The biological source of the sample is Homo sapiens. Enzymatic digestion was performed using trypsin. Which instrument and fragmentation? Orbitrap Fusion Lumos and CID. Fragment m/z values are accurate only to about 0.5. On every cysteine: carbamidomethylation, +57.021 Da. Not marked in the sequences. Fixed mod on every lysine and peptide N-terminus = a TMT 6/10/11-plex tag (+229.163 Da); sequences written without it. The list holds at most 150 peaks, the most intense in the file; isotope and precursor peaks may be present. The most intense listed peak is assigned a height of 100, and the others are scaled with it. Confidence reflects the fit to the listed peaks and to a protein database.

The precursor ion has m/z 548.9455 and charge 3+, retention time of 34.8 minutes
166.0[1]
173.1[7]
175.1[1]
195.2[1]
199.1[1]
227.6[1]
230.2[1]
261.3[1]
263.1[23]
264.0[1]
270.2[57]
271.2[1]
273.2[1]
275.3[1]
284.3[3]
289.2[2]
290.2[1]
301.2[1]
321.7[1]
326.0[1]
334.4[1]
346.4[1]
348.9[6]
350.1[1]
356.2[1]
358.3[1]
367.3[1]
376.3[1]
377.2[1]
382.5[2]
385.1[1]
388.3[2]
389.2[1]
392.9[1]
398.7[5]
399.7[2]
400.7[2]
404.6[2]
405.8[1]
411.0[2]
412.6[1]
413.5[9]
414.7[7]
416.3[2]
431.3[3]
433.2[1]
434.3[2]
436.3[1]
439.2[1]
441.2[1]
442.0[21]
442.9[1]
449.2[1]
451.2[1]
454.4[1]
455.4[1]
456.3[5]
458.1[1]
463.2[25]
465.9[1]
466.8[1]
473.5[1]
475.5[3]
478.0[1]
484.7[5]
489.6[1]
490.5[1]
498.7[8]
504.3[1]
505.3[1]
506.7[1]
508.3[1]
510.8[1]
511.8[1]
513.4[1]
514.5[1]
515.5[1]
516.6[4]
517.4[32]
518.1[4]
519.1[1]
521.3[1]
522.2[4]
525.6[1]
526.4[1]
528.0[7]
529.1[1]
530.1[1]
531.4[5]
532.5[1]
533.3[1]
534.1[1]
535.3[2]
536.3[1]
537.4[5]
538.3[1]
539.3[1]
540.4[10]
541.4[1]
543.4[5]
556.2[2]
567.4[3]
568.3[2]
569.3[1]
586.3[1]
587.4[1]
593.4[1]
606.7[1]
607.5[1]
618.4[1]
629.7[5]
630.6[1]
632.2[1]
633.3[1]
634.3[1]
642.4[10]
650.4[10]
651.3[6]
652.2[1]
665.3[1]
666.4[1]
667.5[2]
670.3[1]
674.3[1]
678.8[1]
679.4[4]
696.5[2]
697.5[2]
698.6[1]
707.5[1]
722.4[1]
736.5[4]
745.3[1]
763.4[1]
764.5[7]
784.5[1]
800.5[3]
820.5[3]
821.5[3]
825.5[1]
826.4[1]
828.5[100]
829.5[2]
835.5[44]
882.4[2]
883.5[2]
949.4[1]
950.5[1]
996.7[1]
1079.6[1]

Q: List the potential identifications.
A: HSLEEGLDM[Oxidation]VNR (prob. 99%)

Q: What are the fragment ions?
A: 284.3: b3^2 | 289.2: y2 | 348.9: b4^2 | 388.3: y3 | 413.5: b5^2 | 442.0: b6^2 | 475.5: y8^2 | 498.7: b7^2 | 517.4: y4-H2O | 535.3: y4 | 567.4: b3 | 650.4: y5 | 696.5: b4 | 820.5: y7

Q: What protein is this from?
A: PABIR family member 2 (PABIR2, Q7Z309), residues 57 to 68.

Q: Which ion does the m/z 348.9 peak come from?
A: At m/z 348.9 the ion is b4^2, which denotes the first 4 residues (HSLE), charge 2+.